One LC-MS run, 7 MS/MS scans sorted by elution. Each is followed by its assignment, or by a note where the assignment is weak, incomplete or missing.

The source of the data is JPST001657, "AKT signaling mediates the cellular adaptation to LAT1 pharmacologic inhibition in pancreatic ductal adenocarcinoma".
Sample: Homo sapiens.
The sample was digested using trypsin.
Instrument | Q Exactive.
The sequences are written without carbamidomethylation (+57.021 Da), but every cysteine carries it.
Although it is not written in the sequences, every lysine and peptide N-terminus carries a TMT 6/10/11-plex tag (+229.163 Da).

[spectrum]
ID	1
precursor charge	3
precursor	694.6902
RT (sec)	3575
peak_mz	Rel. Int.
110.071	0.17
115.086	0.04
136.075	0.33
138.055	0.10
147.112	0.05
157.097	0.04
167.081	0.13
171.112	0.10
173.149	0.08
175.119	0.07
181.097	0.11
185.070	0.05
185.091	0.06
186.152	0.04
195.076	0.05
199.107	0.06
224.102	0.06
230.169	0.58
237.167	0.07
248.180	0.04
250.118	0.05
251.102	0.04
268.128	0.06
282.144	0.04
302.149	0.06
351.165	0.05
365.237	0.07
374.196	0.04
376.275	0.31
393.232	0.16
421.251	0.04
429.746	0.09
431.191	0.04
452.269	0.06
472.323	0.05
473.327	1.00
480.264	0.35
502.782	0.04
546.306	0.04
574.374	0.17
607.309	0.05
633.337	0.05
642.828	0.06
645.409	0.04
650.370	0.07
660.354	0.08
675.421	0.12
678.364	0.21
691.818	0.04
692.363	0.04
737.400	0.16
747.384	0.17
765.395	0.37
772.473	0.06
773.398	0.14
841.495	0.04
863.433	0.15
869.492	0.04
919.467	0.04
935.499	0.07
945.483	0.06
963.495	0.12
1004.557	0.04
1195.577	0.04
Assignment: no peptide assigned

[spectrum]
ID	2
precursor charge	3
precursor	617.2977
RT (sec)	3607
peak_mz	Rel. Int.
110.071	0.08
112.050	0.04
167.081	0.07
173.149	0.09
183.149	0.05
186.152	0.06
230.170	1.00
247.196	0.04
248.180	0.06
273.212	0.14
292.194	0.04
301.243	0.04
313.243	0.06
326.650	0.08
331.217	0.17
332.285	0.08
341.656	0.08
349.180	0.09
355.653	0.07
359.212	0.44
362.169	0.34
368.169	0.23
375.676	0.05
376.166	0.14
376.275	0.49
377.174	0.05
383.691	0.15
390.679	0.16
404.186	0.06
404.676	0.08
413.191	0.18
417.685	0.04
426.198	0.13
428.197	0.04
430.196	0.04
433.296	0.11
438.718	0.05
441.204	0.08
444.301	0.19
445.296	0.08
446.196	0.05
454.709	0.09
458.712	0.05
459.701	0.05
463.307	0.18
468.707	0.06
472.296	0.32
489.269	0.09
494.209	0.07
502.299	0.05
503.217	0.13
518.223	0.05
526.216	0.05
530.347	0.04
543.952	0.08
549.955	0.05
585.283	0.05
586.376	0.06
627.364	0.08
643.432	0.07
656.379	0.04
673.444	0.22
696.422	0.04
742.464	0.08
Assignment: no peptide assigned

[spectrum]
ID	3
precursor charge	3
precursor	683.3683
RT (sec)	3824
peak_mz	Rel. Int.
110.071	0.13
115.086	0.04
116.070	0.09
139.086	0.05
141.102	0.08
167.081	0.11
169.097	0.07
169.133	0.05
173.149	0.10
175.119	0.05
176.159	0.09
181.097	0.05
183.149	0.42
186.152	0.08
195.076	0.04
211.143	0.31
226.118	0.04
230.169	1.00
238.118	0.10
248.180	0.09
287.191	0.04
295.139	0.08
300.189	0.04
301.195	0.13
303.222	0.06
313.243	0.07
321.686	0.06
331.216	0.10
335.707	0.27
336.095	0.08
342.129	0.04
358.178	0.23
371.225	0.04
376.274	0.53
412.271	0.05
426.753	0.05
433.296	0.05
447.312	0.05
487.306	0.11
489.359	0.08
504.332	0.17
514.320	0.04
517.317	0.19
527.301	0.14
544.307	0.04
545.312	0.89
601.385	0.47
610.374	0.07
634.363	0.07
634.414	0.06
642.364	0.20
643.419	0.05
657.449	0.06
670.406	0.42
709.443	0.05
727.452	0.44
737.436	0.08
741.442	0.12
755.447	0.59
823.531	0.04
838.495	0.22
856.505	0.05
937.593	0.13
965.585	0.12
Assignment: no peptide assigned

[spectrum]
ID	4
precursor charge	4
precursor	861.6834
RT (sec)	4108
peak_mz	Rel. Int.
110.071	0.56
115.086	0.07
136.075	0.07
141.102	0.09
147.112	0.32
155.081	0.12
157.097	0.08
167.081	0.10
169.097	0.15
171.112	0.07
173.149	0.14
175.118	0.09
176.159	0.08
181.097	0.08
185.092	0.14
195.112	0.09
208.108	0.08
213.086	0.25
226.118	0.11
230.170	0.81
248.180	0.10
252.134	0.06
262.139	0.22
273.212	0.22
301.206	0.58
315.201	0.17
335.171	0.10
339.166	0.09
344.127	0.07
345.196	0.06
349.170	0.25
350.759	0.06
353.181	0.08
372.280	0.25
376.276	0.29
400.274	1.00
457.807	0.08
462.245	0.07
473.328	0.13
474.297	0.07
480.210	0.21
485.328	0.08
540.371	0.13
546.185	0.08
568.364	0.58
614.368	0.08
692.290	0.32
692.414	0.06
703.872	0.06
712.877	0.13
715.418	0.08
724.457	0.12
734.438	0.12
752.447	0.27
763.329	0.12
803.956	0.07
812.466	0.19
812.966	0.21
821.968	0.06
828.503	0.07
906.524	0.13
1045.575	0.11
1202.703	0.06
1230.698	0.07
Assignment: not identified

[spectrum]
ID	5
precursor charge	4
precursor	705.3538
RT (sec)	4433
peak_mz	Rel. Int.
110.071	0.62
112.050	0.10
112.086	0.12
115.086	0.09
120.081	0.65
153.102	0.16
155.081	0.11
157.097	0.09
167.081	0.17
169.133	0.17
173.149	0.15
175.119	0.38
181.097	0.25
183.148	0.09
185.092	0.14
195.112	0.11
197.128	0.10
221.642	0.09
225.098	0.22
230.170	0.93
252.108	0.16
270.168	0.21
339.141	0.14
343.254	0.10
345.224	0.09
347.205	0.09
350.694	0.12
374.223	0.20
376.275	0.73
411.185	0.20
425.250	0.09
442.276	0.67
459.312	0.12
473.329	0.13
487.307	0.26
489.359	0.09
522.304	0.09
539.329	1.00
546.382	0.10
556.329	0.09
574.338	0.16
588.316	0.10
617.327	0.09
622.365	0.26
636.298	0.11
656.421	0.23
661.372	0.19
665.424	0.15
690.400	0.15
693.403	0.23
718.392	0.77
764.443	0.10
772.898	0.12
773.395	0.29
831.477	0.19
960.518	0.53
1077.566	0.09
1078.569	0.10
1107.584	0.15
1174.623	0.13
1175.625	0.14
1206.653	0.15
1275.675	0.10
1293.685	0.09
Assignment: not identified

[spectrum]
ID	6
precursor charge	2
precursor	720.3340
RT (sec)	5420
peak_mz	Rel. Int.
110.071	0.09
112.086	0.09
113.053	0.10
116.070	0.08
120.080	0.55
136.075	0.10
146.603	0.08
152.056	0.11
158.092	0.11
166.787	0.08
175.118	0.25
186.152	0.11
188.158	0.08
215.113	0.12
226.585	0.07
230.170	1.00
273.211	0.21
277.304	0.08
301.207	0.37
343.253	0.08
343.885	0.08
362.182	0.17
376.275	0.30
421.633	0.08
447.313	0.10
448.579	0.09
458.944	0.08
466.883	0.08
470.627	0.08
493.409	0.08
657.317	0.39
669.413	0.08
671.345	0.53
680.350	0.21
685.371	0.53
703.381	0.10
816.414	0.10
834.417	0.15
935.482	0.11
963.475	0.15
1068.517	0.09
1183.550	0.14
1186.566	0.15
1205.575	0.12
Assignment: no confident match

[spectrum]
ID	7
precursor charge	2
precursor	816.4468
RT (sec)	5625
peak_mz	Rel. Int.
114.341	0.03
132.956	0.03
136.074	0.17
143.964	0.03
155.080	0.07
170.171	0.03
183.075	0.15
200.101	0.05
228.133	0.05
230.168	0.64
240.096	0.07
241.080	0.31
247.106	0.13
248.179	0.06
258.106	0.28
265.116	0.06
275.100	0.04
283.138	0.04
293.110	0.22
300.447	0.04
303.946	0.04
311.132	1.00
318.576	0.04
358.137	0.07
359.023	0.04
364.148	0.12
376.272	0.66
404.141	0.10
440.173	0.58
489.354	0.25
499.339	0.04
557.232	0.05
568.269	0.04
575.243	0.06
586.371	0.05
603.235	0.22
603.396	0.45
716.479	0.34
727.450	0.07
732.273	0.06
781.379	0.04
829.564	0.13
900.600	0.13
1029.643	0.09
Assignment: not identified